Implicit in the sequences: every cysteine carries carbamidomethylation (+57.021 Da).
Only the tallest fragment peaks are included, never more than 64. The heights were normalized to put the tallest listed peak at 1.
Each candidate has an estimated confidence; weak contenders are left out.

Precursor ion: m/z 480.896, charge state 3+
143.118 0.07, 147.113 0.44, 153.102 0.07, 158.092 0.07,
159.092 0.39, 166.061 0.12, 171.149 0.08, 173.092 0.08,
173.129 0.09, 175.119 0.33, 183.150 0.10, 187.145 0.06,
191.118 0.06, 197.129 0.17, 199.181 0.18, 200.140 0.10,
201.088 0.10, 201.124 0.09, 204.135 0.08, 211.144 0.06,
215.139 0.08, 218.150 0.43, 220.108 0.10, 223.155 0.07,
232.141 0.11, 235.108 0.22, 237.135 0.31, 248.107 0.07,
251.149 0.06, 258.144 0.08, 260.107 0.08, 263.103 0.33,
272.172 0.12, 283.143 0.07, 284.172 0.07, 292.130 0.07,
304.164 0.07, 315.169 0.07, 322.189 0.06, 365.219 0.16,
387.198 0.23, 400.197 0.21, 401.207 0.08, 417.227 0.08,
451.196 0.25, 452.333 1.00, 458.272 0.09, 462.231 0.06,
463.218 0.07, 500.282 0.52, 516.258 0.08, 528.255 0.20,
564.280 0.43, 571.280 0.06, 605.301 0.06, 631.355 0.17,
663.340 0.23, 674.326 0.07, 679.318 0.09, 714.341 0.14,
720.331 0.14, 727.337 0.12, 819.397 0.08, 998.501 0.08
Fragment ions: 158.09 (y1-NH3+), 159.09 (immonium W), 175.12 (y1+), 237.14 (b2+), 304.16 (y2+), 387.20 (y3-CH4SO+), 400.20 (b3+), 451.20 (y3+), 500.28 (y4-CH4SO+), 528.26 (b4+), 564.28 (y4+), 663.34 (y5-CH4SO+), 714.34 (b5+), 727.34 (y5+)
Hits:
#1 VHYQWYLM(+15.99)ER	99%
Calculated monoisotopic mass: 1439.6656 Da | Intensity explained: 35% | Bonds covered: 8 of 9 | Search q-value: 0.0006 | Observed mass: 1439.666 Da | Stretches of unproven order: V1-H2

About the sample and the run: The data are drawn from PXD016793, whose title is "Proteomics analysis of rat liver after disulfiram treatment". In terms of species, the sample is from Rattus norvegicus. Conditions of this sample: strain: Sprague-Dawley; material: liver; treatment: disulfiram; dose: 100 mg/kg body weight; medium: standard diet; time: 12 weeks. Protease: trypsin. MS instrument: Q Exactive | fragmentation: HCD.